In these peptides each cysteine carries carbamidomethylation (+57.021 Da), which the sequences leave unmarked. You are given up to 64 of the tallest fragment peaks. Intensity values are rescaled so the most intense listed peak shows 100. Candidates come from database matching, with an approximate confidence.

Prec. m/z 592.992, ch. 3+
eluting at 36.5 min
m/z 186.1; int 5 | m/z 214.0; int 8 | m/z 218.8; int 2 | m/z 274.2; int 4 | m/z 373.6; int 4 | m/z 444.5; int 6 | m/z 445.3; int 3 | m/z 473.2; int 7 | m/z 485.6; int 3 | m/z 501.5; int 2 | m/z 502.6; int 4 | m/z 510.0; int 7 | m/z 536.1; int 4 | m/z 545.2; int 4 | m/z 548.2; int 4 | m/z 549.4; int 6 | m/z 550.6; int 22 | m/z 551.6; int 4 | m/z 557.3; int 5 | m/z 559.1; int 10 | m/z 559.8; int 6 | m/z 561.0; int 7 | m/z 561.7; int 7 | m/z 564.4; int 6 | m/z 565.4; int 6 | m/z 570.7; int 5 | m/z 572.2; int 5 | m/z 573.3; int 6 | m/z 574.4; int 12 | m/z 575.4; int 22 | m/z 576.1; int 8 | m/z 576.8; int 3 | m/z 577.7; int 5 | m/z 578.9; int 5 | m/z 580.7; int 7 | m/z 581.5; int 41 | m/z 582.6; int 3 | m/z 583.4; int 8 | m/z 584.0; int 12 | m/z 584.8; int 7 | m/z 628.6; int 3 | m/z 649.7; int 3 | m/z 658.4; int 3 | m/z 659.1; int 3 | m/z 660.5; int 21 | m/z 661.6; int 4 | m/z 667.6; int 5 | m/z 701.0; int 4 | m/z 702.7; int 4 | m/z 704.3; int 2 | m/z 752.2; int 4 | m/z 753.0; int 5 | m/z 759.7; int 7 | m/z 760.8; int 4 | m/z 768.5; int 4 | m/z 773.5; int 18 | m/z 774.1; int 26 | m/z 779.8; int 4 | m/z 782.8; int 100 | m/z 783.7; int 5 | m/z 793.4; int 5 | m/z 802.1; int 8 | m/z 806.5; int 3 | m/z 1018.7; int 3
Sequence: NVYKIQNGTVSEAVVR
Estimated probability: 0.99
Other contenders: none found
Mods: none; Formula: C77H129N23O25; Monoisotopic mass: 1775.9530 Da; Matched intensity: 39%; Bond coverage: 7 of 15; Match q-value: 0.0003; Organism: Trypanosoma brucei; Residues whose order the peaks leave open: N1-V2, K4-T9, S11-E12, A13-V14
Peak identities:
m/z 186.1; int 5; assignment ? | m/z 214.0; int 8; assignment ? | m/z 218.8; int 2; assignment ? | m/z 274.2; int 4; assignment y2+ | m/z 373.6; int 4; assignment ? | m/z 444.5; int 6; assignment y4+ | m/z 445.3; int 3; assignment ? | m/z 473.2; int 7; assignment ? | m/z 485.6; int 3; assignment ? | m/z 501.5; int 2; assignment ? | m/z 502.6; int 4; assignment ? | m/z 510.0; int 7; assignment b9++ | m/z 536.1; int 4; assignment ? | m/z 545.2; int 4; assignment ? | m/z 548.2; int 4; assignment ? | m/z 549.4; int 6; assignment ? | m/z 550.6; int 22; assignment b10-H2O++ | m/z 551.6; int 4; assignment ? | m/z 557.3; int 5; assignment ? | m/z 559.1; int 10; assignment b10++ | m/z 559.8; int 6; assignment ? | m/z 561.0; int 7; assignment ? | m/z 561.7; int 7; assignment ? | m/z 564.4; int 6; assignment ? | m/z 565.4; int 6; assignment ? | m/z 570.7; int 5; assignment ? | m/z 572.2; int 5; assignment ? | m/z 573.3; int 6; assignment ? | m/z 574.4; int 12; assignment ? | m/z 575.4; int 22; assignment ? | m/z 576.1; int 8; assignment ? | m/z 576.8; int 3; assignment ? | m/z 577.7; int 5; assignment ? | m/z 578.9; int 5; assignment ? | m/z 580.7; int 7; assignment ? | m/z 581.5; int 41; assignment ? | m/z 582.6; int 3; assignment ? | m/z 583.4; int 8; assignment ? | m/z 584.0; int 12; assignment ? | m/z 584.8; int 7; assignment ? | m/z 628.6; int 3; assignment ? | m/z 649.7; int 3; assignment ? | m/z 658.4; int 3; assignment ? | m/z 659.1; int 3; assignment ? | m/z 660.5; int 21; assignment y6+ | m/z 661.6; int 4; assignment y6+ isotope | m/z 667.6; int 5; assignment b12++ | m/z 701.0; int 4; assignment y13++ | m/z 702.7; int 4; assignment ? | m/z 704.3; int 2; assignment ? | m/z 752.2; int 4; assignment ? | m/z 753.0; int 5; assignment ? | m/z 759.7; int 7; assignment ? | m/z 760.8; int 4; assignment ? | m/z 768.5; int 4; assignment ? | m/z 773.5; int 18; assignment y14-H2O++ | m/z 774.1; int 26; assignment ? | m/z 779.8; int 4; assignment ? | m/z 782.8; int 100; assignment y14++ | m/z 783.7; int 5; assignment ? | m/z 793.4; int 5; assignment ? | m/z 802.1; int 8; assignment b15++ | m/z 806.5; int 3; assignment ? | m/z 1018.7; int 3; assignment b9+

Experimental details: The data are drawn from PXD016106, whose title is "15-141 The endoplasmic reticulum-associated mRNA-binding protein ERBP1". The analysed material came from Trypanosoma brucei. The sample: material: bloodstream-form cells, affinity-purified protein complexes; extract: tandem affinity purification eluate. Digest: trypsin. Tandem mass spectra were obtained on LTQ Orbitrap by means of CID fragmentation. The fragment scans are low resolution (about ±0.5 m/z).